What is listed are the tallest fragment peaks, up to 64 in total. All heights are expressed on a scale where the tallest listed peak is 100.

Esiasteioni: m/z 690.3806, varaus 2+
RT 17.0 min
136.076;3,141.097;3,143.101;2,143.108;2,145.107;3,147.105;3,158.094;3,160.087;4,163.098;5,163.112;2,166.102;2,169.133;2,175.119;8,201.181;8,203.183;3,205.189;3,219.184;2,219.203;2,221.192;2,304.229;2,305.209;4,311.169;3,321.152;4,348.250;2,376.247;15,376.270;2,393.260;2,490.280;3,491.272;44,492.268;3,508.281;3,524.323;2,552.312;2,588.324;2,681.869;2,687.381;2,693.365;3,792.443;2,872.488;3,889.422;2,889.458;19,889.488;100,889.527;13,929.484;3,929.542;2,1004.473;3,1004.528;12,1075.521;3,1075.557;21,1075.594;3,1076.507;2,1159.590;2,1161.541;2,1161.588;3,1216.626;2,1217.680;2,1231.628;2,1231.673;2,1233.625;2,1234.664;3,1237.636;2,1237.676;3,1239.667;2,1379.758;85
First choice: [iTRAQ8plex]-ADPVNAGLYR (confidence 99%)
Elemental formula: C54[13C]7H98N17[15N]O18
Precursor error: -3.3 ppm
Matched intensity: 66%
Cleavages seen: 7 of 9
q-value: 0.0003
Protein's organism: Thermococcus eurythermalis
Precursor neutral mass: 1378.747 Da
Stretches of unproven order: N5-A6, L8-Y9
Annotation:
- 889.488: y8
- 1379.758: p
- 491.272: b2
- 376.247: b1
- 1004.528: y9
- 175.119: y1
- 305.209: whole tag
- 321.152: y2-NH3
- 929.484: b7
- 158.094: y1-NH3
- 693.365: y6
- 311.169: internal PVN
- 872.488: b6
- 136.076: Imm-Y
- 508.281: y4
- 681.869: p-NH3++
- 792.443: y7
- 552.312: internal PVNAGL
- 348.250: a1
- 588.324: b3

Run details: Species: Thermococcus eurythermalis. Quantitative proteomics of the hyperthermophilic, piezophilic archaeon Thermococcus eurythermalis A501 under extreme stresses, here high hydrostatic pressure. Cells grown at 40 MPa (at 85°C and 95°C) were compared with the optimal condition (85°C, pH 7, 2.3% NaCl, 10 MPa), using quadruplicate cultures and 8-plex iTRAQ labelling. Sample details: strain: A501; material: cells; medium: Thermococcales rich medium; genome: CP008887-CP008888. Proteins were digested with trypsin. The mass spectrometer was TripleTOF 5600.